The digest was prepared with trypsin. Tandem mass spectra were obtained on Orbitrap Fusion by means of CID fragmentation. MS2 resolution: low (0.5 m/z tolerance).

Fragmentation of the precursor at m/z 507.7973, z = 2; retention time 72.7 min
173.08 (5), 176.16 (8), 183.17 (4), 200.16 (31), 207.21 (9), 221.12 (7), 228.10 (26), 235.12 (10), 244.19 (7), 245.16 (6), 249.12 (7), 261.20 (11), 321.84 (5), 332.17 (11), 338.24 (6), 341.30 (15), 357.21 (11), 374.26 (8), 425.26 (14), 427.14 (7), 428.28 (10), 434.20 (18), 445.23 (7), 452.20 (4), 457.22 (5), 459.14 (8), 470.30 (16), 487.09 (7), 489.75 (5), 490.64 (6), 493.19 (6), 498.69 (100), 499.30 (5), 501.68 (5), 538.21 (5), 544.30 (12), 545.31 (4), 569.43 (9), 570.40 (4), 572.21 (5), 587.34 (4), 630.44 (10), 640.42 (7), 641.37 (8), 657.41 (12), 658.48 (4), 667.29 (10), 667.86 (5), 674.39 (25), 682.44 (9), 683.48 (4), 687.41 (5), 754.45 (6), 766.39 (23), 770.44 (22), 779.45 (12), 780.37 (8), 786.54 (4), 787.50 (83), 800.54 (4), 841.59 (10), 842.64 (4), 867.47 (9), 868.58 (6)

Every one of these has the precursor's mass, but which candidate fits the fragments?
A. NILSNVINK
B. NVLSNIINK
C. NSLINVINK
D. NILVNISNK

Best fit: A
Matched b and y ions by option: 11 for A, 7 for B, 7 for C and 8 for D.

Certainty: almost certain
Assignments:
mz,ion
498.69,precursor-H2O 2+
787.50,y7
200.16,a2
228.10,b2
674.39,y6
770.44,y7-NH3
341.30,b3
657.41,y6-NH3
357.21,y3-NH3
261.20,y2
428.28,b4
641.37,b6
374.26,y3
244.19,y2-NH3
754.45,b7
587.34,y5
658.48,y6-NH3 13C